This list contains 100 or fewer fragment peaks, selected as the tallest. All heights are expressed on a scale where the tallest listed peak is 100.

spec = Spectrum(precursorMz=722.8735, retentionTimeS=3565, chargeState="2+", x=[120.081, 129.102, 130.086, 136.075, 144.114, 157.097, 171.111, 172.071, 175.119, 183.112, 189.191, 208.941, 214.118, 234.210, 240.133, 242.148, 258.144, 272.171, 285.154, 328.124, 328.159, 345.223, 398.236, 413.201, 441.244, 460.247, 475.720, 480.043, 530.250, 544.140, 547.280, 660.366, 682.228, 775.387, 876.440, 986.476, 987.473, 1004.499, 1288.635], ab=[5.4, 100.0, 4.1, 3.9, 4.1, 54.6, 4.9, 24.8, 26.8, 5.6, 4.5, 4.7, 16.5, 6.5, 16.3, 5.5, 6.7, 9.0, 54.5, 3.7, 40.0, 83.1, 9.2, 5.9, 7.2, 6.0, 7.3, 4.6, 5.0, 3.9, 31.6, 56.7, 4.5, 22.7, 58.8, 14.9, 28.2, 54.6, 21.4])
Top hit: [Carbamyl]-IGNLQTDLSDGLR (confidence 99%)
Mods: carbamylation on the N-terminus; Calculated mass: 1443.7318 Da; Mass error: +0.5 ppm; Bonds covered: 11 of 12; Measured neutral mass: 1443.732 Da; Order not fixed by the main ion series: G11-L12
Peak annotations: a1 (129.102); b1 (157.097); internal GL (171.111); internal GN (172.071); y1 (175.119); b2 (214.118); internal LQ (242.148); internal GNL (285.154); b3 (328.159); y3 (345.223); b4 (441.244); y4 (460.247); y5-NH3 (530.250); y5 (547.280); y6 (660.366); y7 (775.387); y8 (876.440); y9-H2O (986.476); y9-NH3 (987.473); y9 (1004.499); y12 (1288.635)

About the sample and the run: Sample source (organism): Homo sapiens. Sample details: material: lung tissue; clinical group: lung squamous cell carcinoma tumor; method: label-free LC-MS/MS, Q Exactive, basic reversed-phase fractionation; fraction: bRPLC fraction 04. The proteins had been digested by trypsin. The peptide ions were fragmented by HCD.